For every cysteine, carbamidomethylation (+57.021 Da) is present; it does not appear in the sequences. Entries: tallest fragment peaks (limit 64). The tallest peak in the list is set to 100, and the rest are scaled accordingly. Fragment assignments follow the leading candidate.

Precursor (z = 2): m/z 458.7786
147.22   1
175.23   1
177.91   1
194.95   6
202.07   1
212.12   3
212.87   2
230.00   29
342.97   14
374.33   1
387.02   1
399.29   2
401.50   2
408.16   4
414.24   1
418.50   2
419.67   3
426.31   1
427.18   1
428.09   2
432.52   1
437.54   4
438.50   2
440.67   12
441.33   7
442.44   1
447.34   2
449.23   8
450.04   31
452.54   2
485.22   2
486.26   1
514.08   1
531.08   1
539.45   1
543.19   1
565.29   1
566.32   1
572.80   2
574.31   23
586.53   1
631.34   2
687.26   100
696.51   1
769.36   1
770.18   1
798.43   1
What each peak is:
| m/z | ion |
|---|---|
| 574.31 | y6 |
| 687.26 | y7 |
| 408.16 | y8^2 |
| 230.00 | b2 |
| 342.97 | b3 |
| 212.12 | b2-H2O |
| 450.04 | precursor-H2O^2 |
Candidate: TQLLSGGLK [confident]
Mods: none
Calculated monoisotopic mass: 915.5389 Da
Precursor mass error: +4.0 ppm
Share of listed intensity explained: 70%
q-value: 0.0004
Taxon: Trichococcus patagoniensis
Stretches of unproven order: L4-K9

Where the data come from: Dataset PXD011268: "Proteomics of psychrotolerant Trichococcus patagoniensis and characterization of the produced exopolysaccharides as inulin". The sample under study is from Trichococcus patagoniensis. Peptides were produced with trypsin as the protease. Fragmentation by CID; spectra measured on LTQ Orbitrap. Fragments were measured at unit resolution, so match them within 0.5 m/z.